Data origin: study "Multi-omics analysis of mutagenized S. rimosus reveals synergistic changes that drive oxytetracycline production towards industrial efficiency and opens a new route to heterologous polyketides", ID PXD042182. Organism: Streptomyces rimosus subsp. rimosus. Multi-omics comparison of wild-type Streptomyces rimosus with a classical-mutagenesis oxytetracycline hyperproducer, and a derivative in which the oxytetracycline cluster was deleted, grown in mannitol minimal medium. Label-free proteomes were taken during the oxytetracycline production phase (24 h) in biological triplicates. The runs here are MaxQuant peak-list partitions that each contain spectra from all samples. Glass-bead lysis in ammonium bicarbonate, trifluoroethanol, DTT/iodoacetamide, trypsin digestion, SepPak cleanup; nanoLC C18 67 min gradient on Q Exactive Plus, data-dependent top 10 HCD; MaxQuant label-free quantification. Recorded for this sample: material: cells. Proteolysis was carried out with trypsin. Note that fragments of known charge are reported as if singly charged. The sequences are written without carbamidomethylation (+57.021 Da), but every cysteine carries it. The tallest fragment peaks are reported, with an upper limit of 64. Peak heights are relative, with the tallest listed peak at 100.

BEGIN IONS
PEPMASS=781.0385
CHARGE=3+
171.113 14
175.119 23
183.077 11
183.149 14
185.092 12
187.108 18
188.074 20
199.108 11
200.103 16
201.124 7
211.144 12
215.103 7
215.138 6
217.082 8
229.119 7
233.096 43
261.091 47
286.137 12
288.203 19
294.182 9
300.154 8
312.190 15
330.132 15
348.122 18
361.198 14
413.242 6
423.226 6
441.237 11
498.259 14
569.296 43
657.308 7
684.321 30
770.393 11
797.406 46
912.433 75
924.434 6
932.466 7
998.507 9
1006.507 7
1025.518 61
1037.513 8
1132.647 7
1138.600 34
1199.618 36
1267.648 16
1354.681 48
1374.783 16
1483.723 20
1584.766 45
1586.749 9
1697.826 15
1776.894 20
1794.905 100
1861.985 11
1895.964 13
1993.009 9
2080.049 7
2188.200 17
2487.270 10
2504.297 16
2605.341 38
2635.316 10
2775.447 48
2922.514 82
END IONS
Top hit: MESPTPLTESELLDLDAHWR at M+1
Confidence: good
Mods: none
Elemental formula: C102H158N26O35S
Calculated monoisotopic mass: 2339.1104 Da
Explained intensity: 64%
Order not fixed by the main ion series: M1-E2, P6-L7
Annotated peaks:
| m/z | ion |
|---|---|
| 171.113 | int(PT-28) |
| 175.119 | y1 |
| 183.149 | int(PL-28) |
| 185.092 | int(SP) |
| 199.108 | int(PT) |
| 201.124 | int(LD-28) |
| 211.144 | int(PL) |
| 215.138 | int(LT) |
| 217.082 | int(ES) |
| 229.119 | int(LD) |
| 233.096 | a2 |
| 261.091 | b2 |
| 294.182 | int(TPL-18) |
| 300.154 | int(LDA) |
| 312.190 | int(TPL) |
| 348.122 | b3 |
| 361.198 | y2 |
| 413.242 | int(TPLT) |
| 441.237 | int(PLTE) |
| 498.259 | y3 |
| 569.296 | y4 |
| 657.308 | int(PLTESE) |
| 684.321 | y5 |
| 797.406 | y6 |
| 912.433 | y7 |
| 1025.518 | y8 |
| 1138.600 | y9 |
| 1267.648 | y10 |
| 1354.681 | y11 |
| 1483.723 | y12 |
| 1584.766 | y13 |
| 1776.894 | y15-18 |
| 1794.905 | y15 |
| 1895.964 | y16 |
| 1993.009 | y17 |
| 2080.049 | y18 |